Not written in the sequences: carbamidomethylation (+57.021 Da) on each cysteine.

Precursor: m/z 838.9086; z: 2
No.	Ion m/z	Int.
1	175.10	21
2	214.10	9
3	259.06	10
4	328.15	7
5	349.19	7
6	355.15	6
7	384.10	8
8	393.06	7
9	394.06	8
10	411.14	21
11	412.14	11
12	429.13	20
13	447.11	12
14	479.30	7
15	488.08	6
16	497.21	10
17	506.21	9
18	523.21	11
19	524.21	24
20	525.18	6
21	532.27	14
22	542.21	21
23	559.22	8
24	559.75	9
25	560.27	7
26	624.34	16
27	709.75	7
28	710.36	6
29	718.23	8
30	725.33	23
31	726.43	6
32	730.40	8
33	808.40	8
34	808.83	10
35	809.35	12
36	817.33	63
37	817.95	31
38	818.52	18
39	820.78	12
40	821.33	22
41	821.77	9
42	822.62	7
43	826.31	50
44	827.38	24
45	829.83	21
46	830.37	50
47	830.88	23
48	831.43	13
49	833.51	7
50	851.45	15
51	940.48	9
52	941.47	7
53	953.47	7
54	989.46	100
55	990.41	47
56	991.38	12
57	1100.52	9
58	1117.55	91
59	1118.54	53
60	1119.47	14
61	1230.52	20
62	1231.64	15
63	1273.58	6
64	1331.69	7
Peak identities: 175.10 y_1+ | 349.19 y_3+ | 523.21 y_5+ | 624.34 y_6+ | 725.33 y_7+ | 826.31 y_8+ | 989.46 y_9+ | 1117.55 y_10+ | 559.75 y_10++ | 1230.52 y_11+ | 1331.69 y_12+ | 709.75 y_13++ | 259.06 b_4+ | 447.11 b_6+ | 560.27 b_7+ | 851.45 b_9+ | 506.21 y_5-NH3+ | 808.40 y_8-H2O+ | 809.35 y_8-NH3+ | 1100.52 y_10-NH3+ | 328.15 b_5-H2O+ | 429.13 b_6-H2O+ | 542.21 b_7-H2O+ | 833.51 b_9-H2O+ | 532.27 a_7+ | 830.37 parent-H2O++ | 726.43 y_7+ 13C | 827.38 y_8+ 13C | 990.41 y_9+ 13C | 1118.54 y_10+ 13C | 1231.64 y_11+ 13C
Putative peptide: GGGSSTIKYTTTSSSSR
Assignment confidence: almost certain
Chemical formula: C67H113N21O29
Error: +0.8 ppm
Explained intensity: 62%
Termini: one end was not made by the enzyme
Residues the ladder does not order: G1-S4

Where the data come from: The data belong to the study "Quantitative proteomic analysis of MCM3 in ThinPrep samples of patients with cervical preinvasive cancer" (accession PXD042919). In terms of species, the sample is from Homo sapiens. Sample details: material: cervical cytology cells (ThinPrep liquid-based sample); method: Orbitrap Fusion Lumos, DDA. Digestion enzyme: trypsin. Low-resolution MS/MS; allow 0.5 m/z on fragment masses.